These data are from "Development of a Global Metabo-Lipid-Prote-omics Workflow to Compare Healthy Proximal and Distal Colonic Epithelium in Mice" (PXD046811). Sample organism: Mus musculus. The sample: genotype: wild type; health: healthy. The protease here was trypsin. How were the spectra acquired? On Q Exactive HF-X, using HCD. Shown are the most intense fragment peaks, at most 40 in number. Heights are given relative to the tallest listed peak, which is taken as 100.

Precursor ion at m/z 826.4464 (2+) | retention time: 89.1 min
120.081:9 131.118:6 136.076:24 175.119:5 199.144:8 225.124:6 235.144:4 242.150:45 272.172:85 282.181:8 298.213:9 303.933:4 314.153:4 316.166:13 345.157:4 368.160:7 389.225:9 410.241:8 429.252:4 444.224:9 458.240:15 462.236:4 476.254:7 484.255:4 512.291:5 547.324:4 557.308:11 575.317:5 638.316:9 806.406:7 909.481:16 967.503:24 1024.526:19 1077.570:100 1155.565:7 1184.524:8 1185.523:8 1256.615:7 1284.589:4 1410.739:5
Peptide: IQFSVPAPPSQLDPR (confidence 99%)
PTMs: none
Backbone bonds with an ion: 6 of 14
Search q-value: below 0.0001
Taxon: Mus musculus
Neutral mass: 1650.878 Da
Residues the ladder does not order: I1-Q2, F3-S4, P6-A7, P8-D13
Ions assigned: 120.08 [immonium F], 175.12 [y1], 225.12 [b2-NH3], 242.15 [b2], 272.17 [y2], 458.24 [b4-H2O], 462.24 [QFSV internal], 476.25 [b4], 547.32 [a5], 557.31 [b5-H2O], 575.32 [b5], 638.32 [PPSQLD internal], 909.48 [y8], 1077.57 [y10], 1410.74 [y13]